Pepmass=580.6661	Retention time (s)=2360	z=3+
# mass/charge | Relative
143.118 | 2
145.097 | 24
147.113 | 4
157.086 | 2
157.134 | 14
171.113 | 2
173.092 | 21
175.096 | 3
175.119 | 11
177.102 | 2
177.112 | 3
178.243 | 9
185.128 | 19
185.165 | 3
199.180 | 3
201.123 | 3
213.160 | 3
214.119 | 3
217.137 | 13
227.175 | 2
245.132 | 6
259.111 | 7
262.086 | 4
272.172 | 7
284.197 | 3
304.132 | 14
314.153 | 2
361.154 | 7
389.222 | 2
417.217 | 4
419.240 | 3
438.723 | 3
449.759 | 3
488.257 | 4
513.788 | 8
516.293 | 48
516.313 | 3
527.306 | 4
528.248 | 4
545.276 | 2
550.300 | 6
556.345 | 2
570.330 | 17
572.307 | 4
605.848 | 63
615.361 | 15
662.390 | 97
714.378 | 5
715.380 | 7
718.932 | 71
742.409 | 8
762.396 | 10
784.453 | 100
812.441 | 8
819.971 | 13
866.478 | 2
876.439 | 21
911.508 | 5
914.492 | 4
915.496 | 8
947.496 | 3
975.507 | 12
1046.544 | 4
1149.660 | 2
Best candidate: TAMLLALQRPELVER
Posterior probability: 0.99
Molecular formula: C76H134N22O22S
Theoretical neutral mass: 1738.9764 Da
Precursor mass error: +0.1 ppm
Cleavages seen: 11 of 14
Taxon: Homo sapiens
Measured neutral mass: 1738.976 Da
Interpreted peaks: 784.453 (y13(2+)), 662.390 (y11(2+)), 605.848 (y10(2+)), 145.097 (a2), 173.092 (b2), 185.128 (internal LA), 570.330 (y9(2+)), 304.132 (b3), 157.134 (internal LA-CO), 217.137 (internal ML-CO), 819.971 (y14(2+)), 175.119 (y1), 742.409 (y6), 513.788 (y8(2+)), 245.132 (internal ML), 417.217 (b4), 516.313 (y4), 185.165 (internal LV-CO), 449.759 (y7(2+)), 199.180 (internal LL-CO), 213.160 (internal LV), 227.175 (internal LL), 389.222 (a4)

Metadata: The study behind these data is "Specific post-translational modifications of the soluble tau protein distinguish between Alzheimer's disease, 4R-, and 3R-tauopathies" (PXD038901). The sample was taken from Homo sapiens. The sample: material: post mortem brain cortex. Peptides were produced with trypsin as the protease. Instrument and fragmentation method: Orbitrap Fusion Lumos, HCD.